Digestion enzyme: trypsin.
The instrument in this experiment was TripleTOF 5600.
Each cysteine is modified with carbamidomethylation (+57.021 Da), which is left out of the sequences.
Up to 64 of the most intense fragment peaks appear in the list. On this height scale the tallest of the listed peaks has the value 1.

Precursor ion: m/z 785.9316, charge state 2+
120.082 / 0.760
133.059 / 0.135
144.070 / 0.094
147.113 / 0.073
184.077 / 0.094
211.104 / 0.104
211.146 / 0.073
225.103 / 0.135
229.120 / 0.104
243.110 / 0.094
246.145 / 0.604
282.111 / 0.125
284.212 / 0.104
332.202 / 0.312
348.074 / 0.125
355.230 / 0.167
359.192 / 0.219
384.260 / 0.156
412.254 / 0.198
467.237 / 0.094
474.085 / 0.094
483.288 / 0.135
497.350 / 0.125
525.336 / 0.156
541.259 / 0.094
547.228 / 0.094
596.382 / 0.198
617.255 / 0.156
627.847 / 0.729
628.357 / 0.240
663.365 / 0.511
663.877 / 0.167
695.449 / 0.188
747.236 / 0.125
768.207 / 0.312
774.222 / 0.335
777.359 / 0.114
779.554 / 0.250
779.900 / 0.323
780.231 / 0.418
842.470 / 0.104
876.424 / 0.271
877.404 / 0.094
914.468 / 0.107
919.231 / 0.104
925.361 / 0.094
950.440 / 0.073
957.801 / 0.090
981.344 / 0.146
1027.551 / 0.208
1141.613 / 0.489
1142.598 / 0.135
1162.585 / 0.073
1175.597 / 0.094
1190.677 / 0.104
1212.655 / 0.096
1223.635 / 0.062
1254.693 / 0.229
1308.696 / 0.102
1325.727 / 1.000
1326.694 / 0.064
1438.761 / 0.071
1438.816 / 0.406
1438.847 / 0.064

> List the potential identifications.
{"IGLAGLAVM[+15.9949]GQNLALN": "high, 99%"}

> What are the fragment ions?
b14 at 1325.73, y2 at 246.15, b12 at 1141.61, b15 at 1438.82, y8 at 876.42, b13 at 1254.69, b11 at 1027.55, b5 at 412.25, b7 at 596.38, b8 at 695.45, b4 at 355.23, b6 at 525.34, a5 at 384.26, y1 at 133.06, y11-NH3 at 1142.60, y2-NH3 at 229.12, b9 at 842.47, b14-NH3 at 1308.70

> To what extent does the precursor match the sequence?
Expected m/z 785.9347; deviation -4.0 ppm.

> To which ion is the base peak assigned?
That's b14 at m/z 1325.727, in other words the first 14 residues (IGLAGLAVMGQNLA), charge 1+.